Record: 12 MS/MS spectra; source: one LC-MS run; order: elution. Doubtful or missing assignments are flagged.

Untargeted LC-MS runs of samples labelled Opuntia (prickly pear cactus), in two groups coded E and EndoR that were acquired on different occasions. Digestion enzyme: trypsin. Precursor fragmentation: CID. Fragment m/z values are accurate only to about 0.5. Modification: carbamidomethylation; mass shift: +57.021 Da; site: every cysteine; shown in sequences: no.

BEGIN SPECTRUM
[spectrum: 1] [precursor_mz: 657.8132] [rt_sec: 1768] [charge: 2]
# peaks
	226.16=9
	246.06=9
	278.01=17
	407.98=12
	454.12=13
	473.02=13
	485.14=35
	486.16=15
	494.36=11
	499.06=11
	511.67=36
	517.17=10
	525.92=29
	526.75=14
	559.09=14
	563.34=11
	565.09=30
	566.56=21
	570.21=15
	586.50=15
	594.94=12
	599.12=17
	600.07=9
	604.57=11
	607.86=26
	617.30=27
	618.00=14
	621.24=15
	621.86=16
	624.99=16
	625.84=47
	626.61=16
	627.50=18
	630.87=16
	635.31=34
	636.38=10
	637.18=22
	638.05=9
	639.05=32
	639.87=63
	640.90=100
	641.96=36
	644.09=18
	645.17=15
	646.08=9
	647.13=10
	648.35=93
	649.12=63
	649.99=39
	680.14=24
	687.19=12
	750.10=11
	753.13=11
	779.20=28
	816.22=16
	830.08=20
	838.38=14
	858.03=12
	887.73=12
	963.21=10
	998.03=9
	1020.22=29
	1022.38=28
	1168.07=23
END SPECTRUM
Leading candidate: YEDKVDAFAEK
Estimated probability: 0.99
Calculated monoisotopic mass: 1313.6139 Da
Share of listed intensity explained: 23%
Peak assignments: 407.98 [b3], 454.12 [y8²⁺], 511.67 [y9²⁺], 565.09 [y5], 635.31 [b5], 636.38 [b5 13C], 648.35 [prec-H2O²⁺], 680.14 [y6], 750.10 [b6], 779.20 [y7], 1022.38 [y9]

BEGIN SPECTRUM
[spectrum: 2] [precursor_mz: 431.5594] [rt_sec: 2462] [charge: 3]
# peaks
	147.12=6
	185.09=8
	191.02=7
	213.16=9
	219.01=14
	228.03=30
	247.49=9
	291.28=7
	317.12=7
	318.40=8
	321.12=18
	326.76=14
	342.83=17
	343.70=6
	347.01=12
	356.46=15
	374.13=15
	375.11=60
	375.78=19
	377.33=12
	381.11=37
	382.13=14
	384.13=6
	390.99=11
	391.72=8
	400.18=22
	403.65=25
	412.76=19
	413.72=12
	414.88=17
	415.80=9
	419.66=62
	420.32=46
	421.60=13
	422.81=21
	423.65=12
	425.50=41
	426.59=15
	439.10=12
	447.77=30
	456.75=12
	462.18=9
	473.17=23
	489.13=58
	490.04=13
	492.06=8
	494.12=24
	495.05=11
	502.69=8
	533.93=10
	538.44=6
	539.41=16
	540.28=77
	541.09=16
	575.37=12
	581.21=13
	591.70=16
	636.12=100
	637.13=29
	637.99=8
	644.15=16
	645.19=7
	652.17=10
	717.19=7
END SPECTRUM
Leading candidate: QHFLDASIAYK
Estimated probability: 0.98
Calculated monoisotopic mass: 1291.6561 Da
Share of listed intensity explained: 20%
Peak assignments: 147.12 [y1], 191.02 [y3²⁺], 291.28 [y5²⁺], 321.12 [b5²⁺], 326.76 [y6²⁺], 356.46 [b6²⁺], 381.11 [y3], 384.13 [y7²⁺], 400.18 [b7²⁺], 425.50 [prec-H2O³⁺], 456.75 [b8²⁺], 492.06 [b9²⁺], 494.12 [y4], 495.05 [y4 13C], 581.21 [y5], 652.17 [y6]

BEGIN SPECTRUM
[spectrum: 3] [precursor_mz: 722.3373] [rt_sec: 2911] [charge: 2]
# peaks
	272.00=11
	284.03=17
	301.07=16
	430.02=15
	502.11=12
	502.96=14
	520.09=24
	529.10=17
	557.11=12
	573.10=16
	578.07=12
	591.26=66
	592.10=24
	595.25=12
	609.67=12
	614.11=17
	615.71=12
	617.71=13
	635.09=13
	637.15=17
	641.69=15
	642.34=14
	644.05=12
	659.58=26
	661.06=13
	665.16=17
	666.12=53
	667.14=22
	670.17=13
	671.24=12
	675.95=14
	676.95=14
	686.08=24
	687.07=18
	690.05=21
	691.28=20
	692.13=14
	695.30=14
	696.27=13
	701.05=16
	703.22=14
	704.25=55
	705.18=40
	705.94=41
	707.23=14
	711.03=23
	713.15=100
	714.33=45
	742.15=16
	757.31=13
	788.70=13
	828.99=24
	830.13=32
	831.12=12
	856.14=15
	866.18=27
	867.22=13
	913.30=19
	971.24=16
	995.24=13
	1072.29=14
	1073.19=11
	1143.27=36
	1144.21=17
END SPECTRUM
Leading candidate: TTDMETVYDLGAK
Estimated probability: 0.90
Calculated monoisotopic mass: 1442.6599 Da
Share of listed intensity explained: 14%
Peak assignments: 578.07 [b5], 666.12 [y6], 667.14 [y6 13C], 713.15 [prec-H2O²⁺]

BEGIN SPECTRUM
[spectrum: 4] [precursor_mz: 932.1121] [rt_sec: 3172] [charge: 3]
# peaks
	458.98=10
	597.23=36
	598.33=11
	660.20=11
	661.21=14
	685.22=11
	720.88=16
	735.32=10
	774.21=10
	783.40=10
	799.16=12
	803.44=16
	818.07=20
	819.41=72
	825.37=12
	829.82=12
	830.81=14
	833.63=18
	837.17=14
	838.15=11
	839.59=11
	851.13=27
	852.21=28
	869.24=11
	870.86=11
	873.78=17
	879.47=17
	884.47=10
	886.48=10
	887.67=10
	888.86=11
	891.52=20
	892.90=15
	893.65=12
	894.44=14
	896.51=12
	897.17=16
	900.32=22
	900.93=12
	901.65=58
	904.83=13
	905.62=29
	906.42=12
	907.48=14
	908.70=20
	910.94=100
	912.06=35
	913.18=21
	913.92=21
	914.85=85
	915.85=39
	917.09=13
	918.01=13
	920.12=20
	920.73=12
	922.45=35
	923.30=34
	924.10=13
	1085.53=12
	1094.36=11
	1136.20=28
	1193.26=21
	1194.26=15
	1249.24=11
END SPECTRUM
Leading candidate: LESGHEEEM[Oxidation]LTETVGPEHIAEVVSR
Estimated probability: 0.60
Peak assignments: 597.23 [y11²⁺], 660.20 [y6], 829.82 [b15²⁺], 869.24 [b16-H2O²⁺ or y16²⁺], 910.94 [b8], 912.06 [b8 13C], 1136.20 [y10], 1193.26 [y11], 1194.26 [y11 13C]

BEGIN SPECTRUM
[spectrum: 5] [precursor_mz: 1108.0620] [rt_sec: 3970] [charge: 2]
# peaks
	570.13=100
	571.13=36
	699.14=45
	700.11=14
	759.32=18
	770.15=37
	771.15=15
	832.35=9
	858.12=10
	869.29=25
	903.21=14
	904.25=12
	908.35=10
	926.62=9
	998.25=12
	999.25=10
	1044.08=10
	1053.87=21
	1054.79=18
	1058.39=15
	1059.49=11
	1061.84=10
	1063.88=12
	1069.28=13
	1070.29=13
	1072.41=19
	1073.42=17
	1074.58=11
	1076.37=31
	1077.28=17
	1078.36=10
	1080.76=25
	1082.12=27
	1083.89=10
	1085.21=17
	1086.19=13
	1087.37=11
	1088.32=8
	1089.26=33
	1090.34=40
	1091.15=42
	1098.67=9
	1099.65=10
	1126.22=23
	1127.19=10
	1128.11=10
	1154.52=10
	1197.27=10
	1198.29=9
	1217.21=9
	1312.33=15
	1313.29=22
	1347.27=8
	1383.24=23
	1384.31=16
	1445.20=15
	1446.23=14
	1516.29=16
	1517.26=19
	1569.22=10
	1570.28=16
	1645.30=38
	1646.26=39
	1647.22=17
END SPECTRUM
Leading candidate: FVSQLAWADAGAEVAEPQVAR
Estimated probability: 0.99
Calculated monoisotopic mass: 2214.1069 Da
Share of listed intensity explained: 44%
Peak assignments: 570.13 [y5], 571.13 [y5 13C], 699.14 [y6], 700.11 [y6 13C], 770.15 [y7], 771.15 [y7 13C], 832.35 [b7], 869.29 [y8], 903.21 [b8], 998.25 [y9], 999.25 [y9 13C], 1069.28 [y10], 1089.26 [b10], 1098.67 [prec-H2O²⁺], 1126.22 [y11], 1127.19 [y11 13C], 1197.27 [y12], 1198.29 [y12 13C], 1217.21 [b12], 1312.33 [y13], 1645.30 [b16], 1646.26 [b16 13C]

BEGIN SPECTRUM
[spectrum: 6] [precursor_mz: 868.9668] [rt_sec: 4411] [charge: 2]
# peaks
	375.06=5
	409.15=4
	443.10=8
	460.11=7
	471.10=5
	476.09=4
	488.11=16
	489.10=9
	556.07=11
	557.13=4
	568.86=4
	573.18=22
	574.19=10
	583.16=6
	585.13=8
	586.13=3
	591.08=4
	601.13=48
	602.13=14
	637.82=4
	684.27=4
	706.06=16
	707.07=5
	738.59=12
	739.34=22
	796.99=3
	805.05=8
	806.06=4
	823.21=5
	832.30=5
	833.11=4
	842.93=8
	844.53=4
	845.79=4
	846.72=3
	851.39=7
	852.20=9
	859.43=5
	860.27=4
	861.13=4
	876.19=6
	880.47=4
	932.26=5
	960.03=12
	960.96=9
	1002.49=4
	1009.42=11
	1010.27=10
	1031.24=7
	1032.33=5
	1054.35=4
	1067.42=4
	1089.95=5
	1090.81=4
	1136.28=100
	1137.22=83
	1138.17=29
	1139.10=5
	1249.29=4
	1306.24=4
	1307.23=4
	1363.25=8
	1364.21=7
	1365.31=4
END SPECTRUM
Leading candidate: LFIGGLPYAVDDTSLR
Estimated probability: 0.99
Calculated monoisotopic mass: 1735.9145 Da
Share of listed intensity explained: 57%
Peak assignments: 375.06 [y3], 460.11 [a5], 476.09 [y4], 488.11 [b5], 573.18 [a6], 583.16 [b6-H2O], 591.08 [y5], 601.13 [b6], 602.13 [b6 13C], 706.06 [y6], 707.07 [y6 13C], 738.59 [y14²⁺], 805.05 [y7], 806.06 [y7 13C], 861.13 [b8], 876.19 [y8], 932.26 [b9], 1031.24 [b10], 1032.33 [b10 13C], 1136.28 [y10], 1137.22 [y10 13C], 1249.29 [y11]

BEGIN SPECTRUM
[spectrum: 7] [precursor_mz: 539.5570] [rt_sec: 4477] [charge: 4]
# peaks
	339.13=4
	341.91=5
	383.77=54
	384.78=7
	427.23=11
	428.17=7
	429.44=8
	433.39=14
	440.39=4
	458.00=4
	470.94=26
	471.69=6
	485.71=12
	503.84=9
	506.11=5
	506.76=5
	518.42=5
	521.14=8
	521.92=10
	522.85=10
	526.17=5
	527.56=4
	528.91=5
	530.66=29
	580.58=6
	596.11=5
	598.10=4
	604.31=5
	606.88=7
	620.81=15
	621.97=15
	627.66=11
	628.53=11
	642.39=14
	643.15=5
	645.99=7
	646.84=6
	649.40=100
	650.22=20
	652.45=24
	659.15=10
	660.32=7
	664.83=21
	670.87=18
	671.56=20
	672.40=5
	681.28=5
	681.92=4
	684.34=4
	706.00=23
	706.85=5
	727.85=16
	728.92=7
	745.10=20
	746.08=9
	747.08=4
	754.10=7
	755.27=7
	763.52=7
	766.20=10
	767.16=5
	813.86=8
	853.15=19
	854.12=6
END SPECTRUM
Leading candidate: LSACVDVLGGLIHGVIGHPLK
Estimated probability: 0.98
Calculated monoisotopic mass: 2154.1983 Da
Share of listed intensity explained: 21%
Peak assignments: 433.39 [y13³⁺], 620.81 [y12²⁺], 649.40 [y13²⁺], 706.00 [y14²⁺], 763.52 [y7]

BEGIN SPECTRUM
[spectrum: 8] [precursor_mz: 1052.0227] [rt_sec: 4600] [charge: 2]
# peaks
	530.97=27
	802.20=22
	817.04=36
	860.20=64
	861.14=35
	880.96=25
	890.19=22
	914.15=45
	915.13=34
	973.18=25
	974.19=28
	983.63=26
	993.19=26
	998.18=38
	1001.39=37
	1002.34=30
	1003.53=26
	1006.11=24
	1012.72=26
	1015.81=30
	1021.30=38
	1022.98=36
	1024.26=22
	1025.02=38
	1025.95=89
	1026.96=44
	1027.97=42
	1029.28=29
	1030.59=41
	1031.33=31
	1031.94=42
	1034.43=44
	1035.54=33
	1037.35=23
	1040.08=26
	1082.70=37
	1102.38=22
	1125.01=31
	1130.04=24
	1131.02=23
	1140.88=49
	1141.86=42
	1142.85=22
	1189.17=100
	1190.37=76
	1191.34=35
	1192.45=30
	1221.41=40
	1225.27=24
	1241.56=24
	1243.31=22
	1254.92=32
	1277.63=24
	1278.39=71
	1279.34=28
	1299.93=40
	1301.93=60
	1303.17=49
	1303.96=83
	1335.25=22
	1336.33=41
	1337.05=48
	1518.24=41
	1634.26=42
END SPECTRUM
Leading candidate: GGLEIDTDISEIEAEDGLVK
Estimated probability: 0.90
Calculated monoisotopic mass: 2102.0267 Da
Share of listed intensity explained: 19%
Peak assignments: 530.97 [y5], 860.20 [y8], 861.14 [y8 13C], 914.15 [b9], 915.13 [b9 13C], 973.18 [y9], 1001.39 [b10], 1002.34 [b10 13C], 1102.38 [y10], 1189.17 [y11], 1225.27 [b12-H2O], 1243.31 [b12]

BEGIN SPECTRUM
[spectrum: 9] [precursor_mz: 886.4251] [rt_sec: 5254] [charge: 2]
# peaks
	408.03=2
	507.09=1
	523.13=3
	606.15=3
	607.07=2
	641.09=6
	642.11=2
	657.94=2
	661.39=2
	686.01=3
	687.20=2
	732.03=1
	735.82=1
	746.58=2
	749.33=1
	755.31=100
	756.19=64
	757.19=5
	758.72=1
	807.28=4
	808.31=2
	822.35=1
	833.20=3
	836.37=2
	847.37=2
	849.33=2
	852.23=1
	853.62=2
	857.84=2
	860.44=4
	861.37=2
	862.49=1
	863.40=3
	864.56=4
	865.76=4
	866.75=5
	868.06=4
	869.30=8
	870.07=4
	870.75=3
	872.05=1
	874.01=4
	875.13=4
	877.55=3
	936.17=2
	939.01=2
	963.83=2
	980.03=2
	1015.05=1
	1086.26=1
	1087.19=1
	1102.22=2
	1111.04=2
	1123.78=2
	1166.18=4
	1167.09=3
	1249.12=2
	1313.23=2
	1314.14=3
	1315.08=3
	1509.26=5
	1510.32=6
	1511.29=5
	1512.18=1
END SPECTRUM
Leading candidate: YVPVFGEFFYDFNK
Estimated probability: 0.99
Calculated monoisotopic mass: 1770.8294 Da
Share of listed intensity explained: 37%
Peak assignments: 523.13 [y4], 606.15 [b5], 686.01 [y5], 755.31 [y12²⁺], 833.20 [y6], 939.01 [b8], 1166.18 [y9], 1167.09 [y9 13C], 1313.23 [y10]

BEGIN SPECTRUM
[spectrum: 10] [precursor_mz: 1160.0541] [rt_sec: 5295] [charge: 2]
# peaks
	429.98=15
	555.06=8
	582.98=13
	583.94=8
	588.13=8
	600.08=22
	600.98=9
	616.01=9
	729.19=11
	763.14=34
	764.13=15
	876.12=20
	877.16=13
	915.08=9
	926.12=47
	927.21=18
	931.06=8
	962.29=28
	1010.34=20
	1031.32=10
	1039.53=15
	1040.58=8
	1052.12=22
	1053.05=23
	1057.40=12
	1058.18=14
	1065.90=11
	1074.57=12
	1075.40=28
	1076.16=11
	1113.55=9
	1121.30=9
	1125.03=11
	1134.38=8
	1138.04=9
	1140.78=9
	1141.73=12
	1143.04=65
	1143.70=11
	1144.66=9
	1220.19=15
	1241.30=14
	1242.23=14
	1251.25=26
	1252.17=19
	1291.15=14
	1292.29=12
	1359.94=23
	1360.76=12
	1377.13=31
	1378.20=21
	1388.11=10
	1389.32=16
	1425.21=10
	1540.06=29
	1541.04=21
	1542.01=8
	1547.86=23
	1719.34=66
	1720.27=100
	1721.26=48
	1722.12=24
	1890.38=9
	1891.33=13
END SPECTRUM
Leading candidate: VAEGNEPSFFTTYFLWDPAK
Estimated probability: 0.99
Calculated monoisotopic mass: 2318.0895 Da
Share of listed intensity explained: 15%
Peak assignments: 429.98 [y4], 582.98 [b6-NH3], 600.08 [b6], 600.98 [b6 13C], 616.01 [y5], 729.19 [y6], 876.12 [y7], 877.16 [y7 13C], 931.06 [b9], 1010.34 [y17²⁺], 1039.53 [y8], 1040.58 [y8 13C], 1241.30 [y10]

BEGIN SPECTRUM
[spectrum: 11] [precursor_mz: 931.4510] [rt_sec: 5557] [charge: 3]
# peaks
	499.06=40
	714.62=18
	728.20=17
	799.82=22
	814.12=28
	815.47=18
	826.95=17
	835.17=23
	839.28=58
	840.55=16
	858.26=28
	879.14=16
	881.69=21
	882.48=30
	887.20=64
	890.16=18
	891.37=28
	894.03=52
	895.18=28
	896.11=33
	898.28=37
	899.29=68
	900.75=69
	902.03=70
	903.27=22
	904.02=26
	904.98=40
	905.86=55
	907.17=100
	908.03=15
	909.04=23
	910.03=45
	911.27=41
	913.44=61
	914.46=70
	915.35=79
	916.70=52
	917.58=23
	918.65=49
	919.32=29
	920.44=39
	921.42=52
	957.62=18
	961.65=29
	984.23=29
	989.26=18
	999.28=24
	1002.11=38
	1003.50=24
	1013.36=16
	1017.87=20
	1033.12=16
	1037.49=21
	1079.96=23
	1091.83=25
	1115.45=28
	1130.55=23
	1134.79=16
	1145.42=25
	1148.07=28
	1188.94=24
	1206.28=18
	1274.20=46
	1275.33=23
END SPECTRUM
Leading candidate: TDSIPVDAETMDM[Oxidation]LAALGMSDLPGVVK
Estimated probability: 0.65
Next best: TDSIPVDAETM[Oxidation]DMLAALGMSDLPGVVK (0.25)
Peak assignments (top candidate): 728.20 [b7], 839.28 [b16²⁺], 882.48 [y17²⁺], 887.20 [b17-H2O²⁺], 896.11 [b17²⁺], 1033.12 [y20²⁺], 1115.45 [y11], 1188.94 [y23²⁺], 1274.20 [b25²⁺]

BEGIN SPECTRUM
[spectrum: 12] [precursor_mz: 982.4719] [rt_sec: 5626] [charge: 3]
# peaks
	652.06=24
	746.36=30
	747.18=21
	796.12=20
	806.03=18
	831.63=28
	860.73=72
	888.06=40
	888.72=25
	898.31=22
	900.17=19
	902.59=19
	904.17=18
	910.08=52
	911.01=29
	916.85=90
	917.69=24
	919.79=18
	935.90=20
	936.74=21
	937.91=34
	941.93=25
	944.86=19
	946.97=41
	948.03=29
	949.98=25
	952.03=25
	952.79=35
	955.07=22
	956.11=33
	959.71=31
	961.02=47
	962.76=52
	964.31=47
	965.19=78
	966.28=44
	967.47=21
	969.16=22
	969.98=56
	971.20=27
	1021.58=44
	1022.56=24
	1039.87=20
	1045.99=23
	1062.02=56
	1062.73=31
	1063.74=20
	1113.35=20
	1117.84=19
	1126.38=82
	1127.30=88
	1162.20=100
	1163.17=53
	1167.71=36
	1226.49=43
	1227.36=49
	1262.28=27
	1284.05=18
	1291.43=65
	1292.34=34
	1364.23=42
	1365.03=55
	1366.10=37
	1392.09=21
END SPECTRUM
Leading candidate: GCFEEAENAYLNLLEDNPLDQIIHK
Estimated probability: 0.90
Calculated monoisotopic mass: 2944.3913 Da
Share of listed intensity explained: 23%
Peak assignments: 831.63 [y14²⁺], 888.06 [y15²⁺], 969.98 [y16²⁺], 1062.02 [y18²⁺], 1126.38 [y19²⁺], 1162.20 [y20²⁺], 1226.49 [y21²⁺], 1291.43 [y22²⁺], 1365.03 [y23²⁺]